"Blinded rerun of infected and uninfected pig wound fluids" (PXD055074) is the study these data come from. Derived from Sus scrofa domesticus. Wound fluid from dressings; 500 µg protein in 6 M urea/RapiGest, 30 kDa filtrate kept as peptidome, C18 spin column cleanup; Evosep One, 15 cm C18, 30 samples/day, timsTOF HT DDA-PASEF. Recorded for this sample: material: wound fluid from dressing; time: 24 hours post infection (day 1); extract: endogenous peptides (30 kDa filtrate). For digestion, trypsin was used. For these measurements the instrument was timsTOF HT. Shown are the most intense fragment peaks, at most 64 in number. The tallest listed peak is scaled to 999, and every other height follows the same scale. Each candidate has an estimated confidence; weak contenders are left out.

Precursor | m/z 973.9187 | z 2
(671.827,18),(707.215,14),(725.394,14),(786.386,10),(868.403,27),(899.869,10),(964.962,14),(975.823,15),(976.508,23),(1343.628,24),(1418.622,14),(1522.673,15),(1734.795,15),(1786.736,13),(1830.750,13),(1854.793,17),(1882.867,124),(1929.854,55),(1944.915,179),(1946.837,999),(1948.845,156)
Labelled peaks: precursor at 1946.837 | b6 at 707.215 | y7 at 725.394
Proposed peptide: M[+15.9949]EDEADSEEGLDLKGGHV
Probability: 60%
Neutral mass: 1945.823 Da